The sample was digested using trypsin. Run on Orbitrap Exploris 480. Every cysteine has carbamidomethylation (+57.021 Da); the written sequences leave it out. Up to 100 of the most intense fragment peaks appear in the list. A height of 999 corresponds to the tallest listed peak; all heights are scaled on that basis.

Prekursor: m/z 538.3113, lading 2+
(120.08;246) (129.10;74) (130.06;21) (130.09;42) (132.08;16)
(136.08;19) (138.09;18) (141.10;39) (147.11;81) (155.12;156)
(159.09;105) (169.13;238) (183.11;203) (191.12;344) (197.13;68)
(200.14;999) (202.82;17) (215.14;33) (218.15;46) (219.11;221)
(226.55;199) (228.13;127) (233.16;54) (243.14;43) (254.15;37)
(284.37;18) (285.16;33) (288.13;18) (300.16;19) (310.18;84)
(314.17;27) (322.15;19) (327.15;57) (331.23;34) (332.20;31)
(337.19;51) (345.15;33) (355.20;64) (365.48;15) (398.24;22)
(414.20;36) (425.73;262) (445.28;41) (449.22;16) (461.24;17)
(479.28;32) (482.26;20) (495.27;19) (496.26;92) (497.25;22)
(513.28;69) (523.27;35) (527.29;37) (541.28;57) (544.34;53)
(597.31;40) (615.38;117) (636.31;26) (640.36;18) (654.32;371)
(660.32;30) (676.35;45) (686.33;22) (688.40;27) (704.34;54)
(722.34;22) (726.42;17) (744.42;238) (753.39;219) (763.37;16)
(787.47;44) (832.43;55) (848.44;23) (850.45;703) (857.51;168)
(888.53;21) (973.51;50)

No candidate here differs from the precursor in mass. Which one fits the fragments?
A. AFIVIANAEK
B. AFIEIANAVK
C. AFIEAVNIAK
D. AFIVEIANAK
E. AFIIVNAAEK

Best fit: C
b and y ions with a match: 8 for A, 7 for B, 11 for C, 6 for D and 7 for E.

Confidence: 99%
Assignments: 147.11 y1+, 218.15 y2+, 331.23 y3+, 445.28 y4+, 544.34 y5+, 615.38 y6+, 744.42 y7+, 857.51 y8+, 219.11 b2+, 332.20 b3+, 461.24 b4+, 129.10 y1-H2O+, 130.09 y1-NH3+, 200.14 y2-H2O+, 191.12 a2+, 285.16 int. AVN, 300.16 int. EAV, 314.17 int. IEA, 398.24 int. AVNI, 414.20 int. EAVN, 120.08 immonium F
Probably mixed in: NLPVGTWYK (2+, m/z 539.29): 228.13 b2+, 310.18 y2+, 496.26 y3+, 597.31 y4+, 654.32 y5+, 753.39 y6+, 850.45 y7+